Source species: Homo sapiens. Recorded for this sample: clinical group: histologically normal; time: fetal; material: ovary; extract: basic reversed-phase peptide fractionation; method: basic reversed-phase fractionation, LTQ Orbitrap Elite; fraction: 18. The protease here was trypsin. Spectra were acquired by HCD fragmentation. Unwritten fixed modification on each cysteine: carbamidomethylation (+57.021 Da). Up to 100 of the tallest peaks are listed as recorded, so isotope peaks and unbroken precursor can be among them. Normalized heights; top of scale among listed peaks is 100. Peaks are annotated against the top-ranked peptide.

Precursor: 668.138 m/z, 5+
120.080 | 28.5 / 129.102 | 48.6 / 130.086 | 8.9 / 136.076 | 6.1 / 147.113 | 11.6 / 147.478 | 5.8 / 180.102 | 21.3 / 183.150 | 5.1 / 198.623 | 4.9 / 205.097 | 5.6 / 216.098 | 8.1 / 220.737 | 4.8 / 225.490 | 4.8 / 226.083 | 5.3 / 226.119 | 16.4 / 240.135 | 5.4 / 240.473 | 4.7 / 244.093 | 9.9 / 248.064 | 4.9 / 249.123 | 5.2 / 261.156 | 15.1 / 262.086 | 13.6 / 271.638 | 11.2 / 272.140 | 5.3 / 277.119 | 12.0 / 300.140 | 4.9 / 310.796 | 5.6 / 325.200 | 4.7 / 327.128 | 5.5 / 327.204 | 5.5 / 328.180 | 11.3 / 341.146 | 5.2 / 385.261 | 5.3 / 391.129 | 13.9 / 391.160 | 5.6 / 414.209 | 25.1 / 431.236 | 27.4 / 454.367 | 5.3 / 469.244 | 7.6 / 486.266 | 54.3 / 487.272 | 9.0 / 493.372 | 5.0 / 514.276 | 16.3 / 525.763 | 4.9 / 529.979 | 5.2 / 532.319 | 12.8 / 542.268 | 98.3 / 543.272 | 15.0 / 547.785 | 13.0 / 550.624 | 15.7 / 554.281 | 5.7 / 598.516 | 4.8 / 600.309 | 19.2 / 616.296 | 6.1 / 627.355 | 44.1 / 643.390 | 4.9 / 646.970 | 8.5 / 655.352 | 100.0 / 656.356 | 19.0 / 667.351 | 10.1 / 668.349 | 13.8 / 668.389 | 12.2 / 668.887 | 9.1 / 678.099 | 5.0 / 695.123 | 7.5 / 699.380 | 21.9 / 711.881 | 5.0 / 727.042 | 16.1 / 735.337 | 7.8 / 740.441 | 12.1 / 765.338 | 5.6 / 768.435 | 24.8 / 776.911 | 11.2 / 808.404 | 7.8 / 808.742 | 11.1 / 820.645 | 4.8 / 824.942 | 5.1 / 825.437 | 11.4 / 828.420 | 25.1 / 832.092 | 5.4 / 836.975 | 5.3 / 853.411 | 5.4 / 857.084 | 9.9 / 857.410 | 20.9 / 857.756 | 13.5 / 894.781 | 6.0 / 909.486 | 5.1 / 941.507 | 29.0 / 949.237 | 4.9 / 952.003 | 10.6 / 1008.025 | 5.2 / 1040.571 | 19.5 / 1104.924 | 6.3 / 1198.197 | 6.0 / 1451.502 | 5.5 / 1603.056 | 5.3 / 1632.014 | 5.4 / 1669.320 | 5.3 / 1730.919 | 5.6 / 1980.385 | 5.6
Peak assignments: 147.113 y(1) +K, 261.156 y(2) +N, 486.266 y(4) +PQ, 600.309 y(5) +N, 699.380 y(6) +V, 828.420 y(7) +E, 941.507 y(8) +L, 1040.571 y(9) +V, 952.003 y(17)²⁺, 727.042 y(19)³⁺ +FE, 857.084 y(22)³⁺ +M(+15.99)NE, 894.781 y(23)³⁺ +L, 414.209 b(4), 542.268 b(5) +Q, 271.638 b(5)²⁺, 655.352 b(6) +L, 328.180 b(6)²⁺, 768.435 b(7) +L, 129.102 y(1)-H2O, 130.086 y(1)-NH3, 469.244 y(4)-NH3, 514.276 a(5), 627.355 a(6), 740.441 a(7), 216.098 internal NE-CO, 226.083 internal NE-H2O, 226.119 internal PQ, 244.093 internal NE, 249.123 internal EF-CO, 262.086 internal M(+15.99)N, 277.119 internal EF, 391.129 internal M(+15.99)NE, 391.160 internal NEF, 120.080 imm F, 272.140 b(5)²⁺ iso1, 487.272 y(4) iso1, 543.272 b(5) iso1, 656.356 b(6) iso1
ID: RGEAQLLM(+15.99)NEFESAKGDFEKVLEVNPQNK, confident, 99%
Modifications: oxidation on M8
Formula: C144H230N40O49S
Calculated monoisotopic mass: 3335.6456 Da
Organism: Homo sapiens
Precursor neutral mass: 3335.654 Da
Residues the ladder does not order: R1-A4, M8-E10, F11-E12, S13-K20, P26-Q27